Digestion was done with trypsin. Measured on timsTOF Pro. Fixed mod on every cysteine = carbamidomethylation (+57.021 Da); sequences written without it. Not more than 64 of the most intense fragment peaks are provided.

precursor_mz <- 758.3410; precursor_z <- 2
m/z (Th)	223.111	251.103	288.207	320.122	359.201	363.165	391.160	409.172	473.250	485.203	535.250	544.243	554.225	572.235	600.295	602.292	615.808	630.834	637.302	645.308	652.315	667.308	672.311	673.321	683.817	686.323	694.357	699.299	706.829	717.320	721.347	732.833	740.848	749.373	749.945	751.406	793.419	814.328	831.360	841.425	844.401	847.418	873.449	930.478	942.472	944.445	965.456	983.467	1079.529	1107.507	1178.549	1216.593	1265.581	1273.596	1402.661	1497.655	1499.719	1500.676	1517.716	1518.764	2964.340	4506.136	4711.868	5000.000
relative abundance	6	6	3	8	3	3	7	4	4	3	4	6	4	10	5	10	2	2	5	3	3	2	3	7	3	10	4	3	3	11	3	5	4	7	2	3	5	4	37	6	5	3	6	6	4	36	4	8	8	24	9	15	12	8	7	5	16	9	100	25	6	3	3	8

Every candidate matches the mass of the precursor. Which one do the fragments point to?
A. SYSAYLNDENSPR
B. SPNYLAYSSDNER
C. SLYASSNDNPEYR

Answer: A (SYSAYLNDENSPR). The number of matched b and y ions is 12 for A, 0 for B and 0 for C.

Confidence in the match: 0.99
Ions assigned: y(7) at 831.360 | y(8) at 944.445 | y(9) at 1107.507 | y(11) at 1265.581 | y(6) at 717.320 | b(5) at 572.235 | y(5) at 602.292 | y(10) at 1178.549 | b(3)-H2O at 320.122 | b(4)-H2O at 391.160 | b(2) at 251.103 | a(5) at 544.243 | a(2) at 223.111 | y(4) at 473.250 | b(4) at 409.172 | y(7)-NH3 at 814.328 | b(5)-H2O at 554.225 | y(3) at 359.201 | y(6)-H2O at 699.299 | int(YSAY) at 485.203 | b(6)-H2O at 667.308